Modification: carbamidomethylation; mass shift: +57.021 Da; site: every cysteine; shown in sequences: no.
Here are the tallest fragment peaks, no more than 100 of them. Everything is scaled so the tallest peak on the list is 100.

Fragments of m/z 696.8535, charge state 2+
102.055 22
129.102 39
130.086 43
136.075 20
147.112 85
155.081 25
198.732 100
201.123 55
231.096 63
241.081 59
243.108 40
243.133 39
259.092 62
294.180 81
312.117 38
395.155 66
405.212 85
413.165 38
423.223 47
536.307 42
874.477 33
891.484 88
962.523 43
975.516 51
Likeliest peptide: EEATANQLIEFK - 0.99
Chemical formula: C61H97N15O22
Calculated mass: 1391.6933 Da
Matched intensity: 72%
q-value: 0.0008
Protein match: Lymphocyte antigen 9 (LY9, A0A3Q1MKN9)
Measured neutral mass: 1391.692 Da
Order not shown by the fragments: A3-T4, N6-L8
What each peak is:
| m/z | ion |
|---|---|
| 147.11 | y1 |
| 294.18 | y2 |
| 423.22 | y3 |
| 536.31 | y4 |
| 891.48 | y7 |
| 962.52 | y8 |
| 259.09 | b2 |
| 129.10 | y1-H2O |
| 130.09 | y1-NH3 |
| 405.21 | y3-H2O |
| 241.08 | b2-H2O |
| 312.12 | b3-H2O |
| 413.17 | b4-H2O |
| 102.06 | a1 |
| 231.10 | a2 |
| 243.11 | int(NQ) |
| 243.13 | int(IE) |

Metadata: The sample material stems from Bos taurus. Conditions of this sample: strain: TBL20 (BL20 infected with Theileria annulata Hissar); material: extracellular vesicles from culture supernatant; treatment: Theileria annulata infection; time: 12 hours conditioning; medium: RPMI with 20% EV-depleted fetal calf serum; extract: ultracentrifugation EV pellet, tryptic digest. Digestion enzyme: trypsin. Instrument | Q Exactive.